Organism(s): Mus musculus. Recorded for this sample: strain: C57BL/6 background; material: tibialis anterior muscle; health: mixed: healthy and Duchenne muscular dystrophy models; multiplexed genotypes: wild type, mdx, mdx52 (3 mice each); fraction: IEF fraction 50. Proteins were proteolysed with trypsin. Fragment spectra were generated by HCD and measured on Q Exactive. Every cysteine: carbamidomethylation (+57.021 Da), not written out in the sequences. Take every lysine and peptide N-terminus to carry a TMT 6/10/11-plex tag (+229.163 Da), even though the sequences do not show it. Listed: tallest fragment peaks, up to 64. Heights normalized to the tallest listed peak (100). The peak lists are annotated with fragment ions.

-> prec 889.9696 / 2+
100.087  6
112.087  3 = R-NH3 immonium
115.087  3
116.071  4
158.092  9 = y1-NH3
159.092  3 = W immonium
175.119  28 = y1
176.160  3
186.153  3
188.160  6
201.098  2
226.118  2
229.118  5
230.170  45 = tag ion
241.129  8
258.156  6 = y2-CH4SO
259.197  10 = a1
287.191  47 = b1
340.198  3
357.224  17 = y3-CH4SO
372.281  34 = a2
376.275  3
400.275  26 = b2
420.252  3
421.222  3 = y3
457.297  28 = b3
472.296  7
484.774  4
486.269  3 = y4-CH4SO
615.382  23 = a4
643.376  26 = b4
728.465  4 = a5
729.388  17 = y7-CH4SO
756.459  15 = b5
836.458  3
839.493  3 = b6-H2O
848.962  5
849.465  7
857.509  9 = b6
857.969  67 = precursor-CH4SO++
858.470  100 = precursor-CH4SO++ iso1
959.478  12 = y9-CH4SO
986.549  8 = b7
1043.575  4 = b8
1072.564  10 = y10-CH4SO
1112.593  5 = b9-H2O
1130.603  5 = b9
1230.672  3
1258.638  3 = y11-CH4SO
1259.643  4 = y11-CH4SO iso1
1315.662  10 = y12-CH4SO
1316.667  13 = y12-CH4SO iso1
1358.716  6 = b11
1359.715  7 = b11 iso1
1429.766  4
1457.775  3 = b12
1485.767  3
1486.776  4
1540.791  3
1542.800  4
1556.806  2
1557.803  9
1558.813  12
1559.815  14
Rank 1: GIGWLTEGSVEVM[Oxidation]R
Estimated probability: 99%
Close rivals: none in contention
Modified residues: oxidation on M13
Formula: C75[13C]4H128N19[15N]O24S
Precursor mass error: +0.6 ppm
Cleavages seen: 12 of 13
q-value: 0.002
From protein: Nebulin (Neb, A0A571BF58)
Position in protein: 4360-4373
Species: Mus musculus
Neutral mass: 1777.925 Da
Residues the ladder does not order: V10-E11